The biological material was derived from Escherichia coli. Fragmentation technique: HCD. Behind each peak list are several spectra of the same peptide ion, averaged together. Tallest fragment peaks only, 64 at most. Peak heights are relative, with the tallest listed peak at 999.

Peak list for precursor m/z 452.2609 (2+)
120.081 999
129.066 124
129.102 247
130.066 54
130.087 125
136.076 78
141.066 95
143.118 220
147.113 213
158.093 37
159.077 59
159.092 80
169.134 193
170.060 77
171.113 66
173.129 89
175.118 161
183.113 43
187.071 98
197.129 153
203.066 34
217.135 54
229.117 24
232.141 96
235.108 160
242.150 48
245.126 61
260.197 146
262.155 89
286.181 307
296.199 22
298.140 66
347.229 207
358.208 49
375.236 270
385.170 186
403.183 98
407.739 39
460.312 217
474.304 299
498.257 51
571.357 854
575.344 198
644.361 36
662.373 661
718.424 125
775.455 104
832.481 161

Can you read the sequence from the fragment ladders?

At charge 2+, a precursor m/z of 452.2609 gives a neutral mass of 902.507 Da.

Stepping through the y ions from the C-terminus, beginning from water plus a proton (19.018):
y1 147.113: +128.095 = K
y2 260.197: +113.084 = L/I
y3 347.229: +87.032 = S
y4 460.312: +113.083 = L/I
y5 575.344: +115.032 = D
y6 662.373: +87.029 = S
y7 775.455: +113.082 = L/I
y8 832.481: +57.026 = G
Last y -> MH+ (whole peptide): 71.03 = A

b series (read from the N-terminus; start 1.007, a proton):
b? 129.066: +128.059 = tentatively Q, or A + G, order unknown
b? 242.150: +113.084 = L/I

Matched peptide: AGLSDLSLK. Calculated mass: 902.507 Da. Telling L from I takes more than these masses.

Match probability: 0.99
Identified fragments: y1 (147.113) | y2 (260.197) | y3 (347.229) | y4 (460.312) | y5 (575.344) | y6 (662.373) | y7 (775.455) | y8 (832.481) | b2 (129.066) | b3 (242.150) | y1-H2O (129.102) | y1-NH3 (130.087) | y6-H2O (644.361) | y8-H2O²⁺ (407.739) | internal SDLS (403.183)